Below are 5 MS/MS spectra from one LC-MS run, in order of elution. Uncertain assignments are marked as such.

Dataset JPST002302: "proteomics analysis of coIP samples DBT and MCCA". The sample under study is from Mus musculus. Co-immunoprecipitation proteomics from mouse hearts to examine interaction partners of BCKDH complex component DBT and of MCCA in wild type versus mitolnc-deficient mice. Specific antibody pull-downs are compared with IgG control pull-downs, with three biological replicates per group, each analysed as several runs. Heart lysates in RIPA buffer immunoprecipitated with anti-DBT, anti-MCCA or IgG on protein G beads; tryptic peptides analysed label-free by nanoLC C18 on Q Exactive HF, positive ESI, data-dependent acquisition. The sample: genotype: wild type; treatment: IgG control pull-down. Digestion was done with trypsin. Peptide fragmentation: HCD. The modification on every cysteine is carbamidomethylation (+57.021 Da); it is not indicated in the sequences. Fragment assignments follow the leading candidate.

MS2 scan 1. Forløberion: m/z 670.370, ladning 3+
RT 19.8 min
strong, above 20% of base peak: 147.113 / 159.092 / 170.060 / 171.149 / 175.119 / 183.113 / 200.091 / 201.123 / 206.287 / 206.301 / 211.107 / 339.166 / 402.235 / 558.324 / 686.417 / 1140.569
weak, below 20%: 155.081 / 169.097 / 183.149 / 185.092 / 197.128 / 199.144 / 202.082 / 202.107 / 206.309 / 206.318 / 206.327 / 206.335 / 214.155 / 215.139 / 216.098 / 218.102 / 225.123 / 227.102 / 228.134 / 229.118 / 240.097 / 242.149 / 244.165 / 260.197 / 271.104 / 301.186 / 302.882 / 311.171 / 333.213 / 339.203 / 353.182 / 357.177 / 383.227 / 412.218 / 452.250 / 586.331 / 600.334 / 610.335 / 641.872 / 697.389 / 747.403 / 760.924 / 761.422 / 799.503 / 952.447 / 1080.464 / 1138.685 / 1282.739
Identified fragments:
- y1, 147.113
- a2, 201.123
- b2-H2O, 211.107
- GAS internal, 216.098
- b2, 229.118
- y3, 333.213
- b3-H2O, 339.166
- b3, 357.177
- PGASV internal, 412.218
- b4-H2O, 452.250
- y6, 558.324
- y13++, 641.872
- y7, 686.417
- y14-H2O++, 697.389
- y15-H2O++, 761.422
- y11, 1138.685
- y13, 1282.739
Peptide call: EVQLQESGPE[Methyl]LVKPGASVK (prob. 20%); EVQLQESGPELVK[Methyl]PGASVK (prob. 10%)
The site of the modification is ambiguous.

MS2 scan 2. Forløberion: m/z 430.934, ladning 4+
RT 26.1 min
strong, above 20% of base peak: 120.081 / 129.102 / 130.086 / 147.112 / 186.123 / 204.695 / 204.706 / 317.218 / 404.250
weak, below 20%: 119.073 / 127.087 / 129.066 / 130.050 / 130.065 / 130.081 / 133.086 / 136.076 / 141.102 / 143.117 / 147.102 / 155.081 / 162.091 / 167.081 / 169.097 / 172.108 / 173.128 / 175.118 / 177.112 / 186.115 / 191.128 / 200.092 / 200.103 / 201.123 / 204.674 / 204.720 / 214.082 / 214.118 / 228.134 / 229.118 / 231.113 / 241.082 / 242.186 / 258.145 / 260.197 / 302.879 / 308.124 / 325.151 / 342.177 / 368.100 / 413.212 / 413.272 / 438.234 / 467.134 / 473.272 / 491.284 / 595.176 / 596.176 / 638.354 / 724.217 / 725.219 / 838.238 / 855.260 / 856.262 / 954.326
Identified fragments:
- immonium F, 120.081
- y1-H2O, 129.102
- y1-NH3, 130.086
- y1, 147.112
- QA-CO internal, 172.108
- a2, 186.123
- QA internal, 200.103
- VE-CO internal, 201.123
- b2, 214.118
- VQ internal, 228.134
- VE internal, 229.118
- y2-H2O, 242.186
- SGL internal, 258.145
- y2, 260.197
- y3, 317.218
- b3-NH3, 325.151
- b3, 342.177
- y4, 404.250
- b4, 413.212
- y5-H2O, 473.272
- y5, 491.284
- b5, 595.176
- y6, 638.354
- b6, 724.217
- b7-NH3, 838.238
- b7, 855.260
- b7 isotope, 856.262
- b8, 954.326
Peptide call: NVQAEEMVEFSSGLK with an iron(III) ion in place of three protons (+52.911 Da) (unlocalised) (prob. 90%)
Source protein: ATP synthase F(1) complex subunit alpha, mitochondrial (Atp5f1a, Q03265)
Location: 89-103

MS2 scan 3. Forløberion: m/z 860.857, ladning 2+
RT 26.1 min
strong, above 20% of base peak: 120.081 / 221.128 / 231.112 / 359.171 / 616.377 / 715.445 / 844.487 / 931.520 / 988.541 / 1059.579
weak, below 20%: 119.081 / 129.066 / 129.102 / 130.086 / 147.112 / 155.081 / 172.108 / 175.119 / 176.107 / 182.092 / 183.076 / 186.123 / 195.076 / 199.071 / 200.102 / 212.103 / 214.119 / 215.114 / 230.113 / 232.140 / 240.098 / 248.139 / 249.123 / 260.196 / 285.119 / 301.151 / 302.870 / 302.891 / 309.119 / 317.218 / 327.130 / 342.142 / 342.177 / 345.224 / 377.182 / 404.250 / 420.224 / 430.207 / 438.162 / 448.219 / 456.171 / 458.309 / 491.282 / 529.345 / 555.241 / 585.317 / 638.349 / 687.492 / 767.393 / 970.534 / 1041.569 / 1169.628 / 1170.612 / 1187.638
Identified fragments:
- immonium F, 120.081
- y1-H2O, 129.102
- y1-NH3, 130.086
- y1, 147.112
- a2, 186.123
- b2, 214.119
- y2, 260.196
- y3, 317.218
- b3, 342.177
- y4, 404.250
- y5, 491.282
- y6, 638.349
- y7, 767.393
Peptide call: NVQAEEMVEFSSGLK, carrying an iron(III) ion in place of three protons (+52.911 Da) at an undetermined site (prob. 40%)

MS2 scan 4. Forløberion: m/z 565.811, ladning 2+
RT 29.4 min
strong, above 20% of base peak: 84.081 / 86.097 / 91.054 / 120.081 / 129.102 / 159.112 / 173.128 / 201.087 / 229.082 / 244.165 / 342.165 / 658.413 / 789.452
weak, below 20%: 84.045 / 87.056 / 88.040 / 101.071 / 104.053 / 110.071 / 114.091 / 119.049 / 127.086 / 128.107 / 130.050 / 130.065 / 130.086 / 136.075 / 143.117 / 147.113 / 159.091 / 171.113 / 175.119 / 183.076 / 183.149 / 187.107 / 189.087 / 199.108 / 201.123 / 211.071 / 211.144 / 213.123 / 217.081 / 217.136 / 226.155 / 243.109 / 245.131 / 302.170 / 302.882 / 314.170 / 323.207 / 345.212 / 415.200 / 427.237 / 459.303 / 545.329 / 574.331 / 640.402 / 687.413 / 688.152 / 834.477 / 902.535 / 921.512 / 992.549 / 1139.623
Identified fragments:
- immonium K-NH3, 84.081
- immonium L/I, 86.097
- immonium D, 88.040
- immonium M, 104.053
- y1-H2O, 129.102
- a1, 130.050
- y1-NH3, 130.086
- y1, 147.113
- TP-CO internal, 171.113
- IS-CO internal, 173.128
- TP internal, 199.108
- a2, 201.087
- IS internal, 201.123
- b2-H2O, 211.071
- LM-CO internal, 217.136
- y2-H2O, 226.155
- b2, 229.082
- y2, 244.165
- LM internal, 245.131
- SLT internal, 302.170
- a3, 314.170
- b3, 342.165
- y3, 345.212
- y5, 545.329
- y6-H2O, 640.402
- y6, 658.413
- y7, 789.452
- y8, 902.535
Peptide call: [Acetyl]-DALMISLTPK (prob. 75%)

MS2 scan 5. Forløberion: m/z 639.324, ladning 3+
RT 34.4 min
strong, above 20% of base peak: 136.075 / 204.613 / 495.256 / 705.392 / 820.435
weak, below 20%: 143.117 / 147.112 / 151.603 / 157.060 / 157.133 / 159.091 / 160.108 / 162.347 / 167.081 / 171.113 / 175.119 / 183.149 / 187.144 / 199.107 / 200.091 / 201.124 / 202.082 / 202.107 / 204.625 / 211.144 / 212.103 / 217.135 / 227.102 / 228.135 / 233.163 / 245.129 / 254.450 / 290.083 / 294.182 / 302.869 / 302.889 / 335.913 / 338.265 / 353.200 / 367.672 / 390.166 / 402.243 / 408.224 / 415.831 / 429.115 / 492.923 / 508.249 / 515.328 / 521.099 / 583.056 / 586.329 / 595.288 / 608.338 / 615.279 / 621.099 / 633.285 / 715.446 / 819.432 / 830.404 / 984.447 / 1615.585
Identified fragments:
- immonium Y, 136.075
- GI-CO internal, 143.117
- y1, 147.112
- GI internal, 171.113
- PI-CO internal, 183.149
- a2, 199.107
- IS internal, 201.124
- SN internal, 202.082
- y3++, 204.613
- PI internal, 211.144
- NP internal, 212.103
- b2, 227.102
- IN internal, 228.135
- y2, 294.182
- y6++, 353.200
- b3, 390.166
- y3, 408.224
- y4, 495.256
- y5, 608.338
- b5-H2O, 615.279
- b5, 633.285
- y6, 705.392
- y7, 819.432
- b8, 984.447
Peptide call: [Delta:H(2)C(2)]-EAYKDFFGINPISNFK (prob. 90%)
Explained intensity: 60%
Source protein: Sarcalumenin (Srl, Q7TQ48)
Location: 398-413